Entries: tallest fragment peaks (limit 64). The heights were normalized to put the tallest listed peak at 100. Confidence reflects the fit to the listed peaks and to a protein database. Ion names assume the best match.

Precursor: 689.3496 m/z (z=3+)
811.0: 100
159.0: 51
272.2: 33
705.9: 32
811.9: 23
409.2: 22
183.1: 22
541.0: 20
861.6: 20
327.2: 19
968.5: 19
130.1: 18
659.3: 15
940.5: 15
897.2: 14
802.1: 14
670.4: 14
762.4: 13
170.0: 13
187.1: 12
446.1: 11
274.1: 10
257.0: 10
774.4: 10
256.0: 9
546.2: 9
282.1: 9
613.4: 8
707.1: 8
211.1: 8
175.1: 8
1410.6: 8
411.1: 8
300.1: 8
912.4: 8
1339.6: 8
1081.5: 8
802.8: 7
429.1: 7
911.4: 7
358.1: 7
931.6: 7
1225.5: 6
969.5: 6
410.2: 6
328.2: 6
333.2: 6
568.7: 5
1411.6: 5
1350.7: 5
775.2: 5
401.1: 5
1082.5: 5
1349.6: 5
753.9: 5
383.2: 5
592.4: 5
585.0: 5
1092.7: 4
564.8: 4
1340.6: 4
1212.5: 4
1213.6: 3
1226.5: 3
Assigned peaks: 175.1 [y1] | 446.1 [y4] | 940.5 [y20^2] | 187.1 [b2] | 1081.5 [b12] | 762.4 [b17^2] | 811.0 [b18^2] | 968.5 [y10-17] | 931.6 [y20-18^2] | 802.1 [b18-18^2] | 159.0 [a2] | 272.2 [y5^2 or y2-18] | 969.5 [y10-17 M+1]
Suggested sequence: EGAVGPM[+15.9949]GIVGPTGNLGPVGDR
ID confidence: 90%
Elemental formula: C87H144N26O30S
Error: +0.4 ppm
Matched intensity: 38%
Backbone bonds with an ion: 5 of 21
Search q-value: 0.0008
Species: Xenopus laevis
Precursor neutral mass: 2065.027 Da
Residues whose order the peaks leave open: E1-G2, A3-P12, T13-G17, V19-D21

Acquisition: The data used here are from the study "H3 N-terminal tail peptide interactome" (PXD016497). Species sampled: Xenopus laevis. Experimental condition: material: egg extract; extract: biotinylated H3.3 N-terminal tail peptide pull-down, streptavidin beads. Proteolytic enzyme: trypsin. Acquisition: HCD on Orbitrap Fusion. Fragment masses are of low resolution, good to about 0.5 m/z.